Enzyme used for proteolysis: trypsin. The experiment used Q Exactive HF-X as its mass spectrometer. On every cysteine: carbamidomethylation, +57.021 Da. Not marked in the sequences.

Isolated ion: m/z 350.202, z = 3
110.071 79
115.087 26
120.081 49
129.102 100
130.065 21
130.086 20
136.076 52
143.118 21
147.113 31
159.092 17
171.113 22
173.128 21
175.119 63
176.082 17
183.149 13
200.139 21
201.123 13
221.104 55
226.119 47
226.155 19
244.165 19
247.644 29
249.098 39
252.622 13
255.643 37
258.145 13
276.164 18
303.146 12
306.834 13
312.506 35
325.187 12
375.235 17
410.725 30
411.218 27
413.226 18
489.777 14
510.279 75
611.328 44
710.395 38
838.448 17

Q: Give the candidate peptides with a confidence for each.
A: LPQVTPHTR - confident, 99%

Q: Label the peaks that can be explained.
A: 175.119 is y1 | 276.164 is y2 | 413.226 is y3 | 510.279 is y4 | 255.643 is y4++ | 611.328 is y5 | 710.395 is y6 | 838.448 is y7 | 312.506 is y8+++ | 410.725 is y7-H2O++ | 411.218 is y7-NH3++ | 183.149 is a2 | 325.187 is int PQV | 110.071 is Imm-H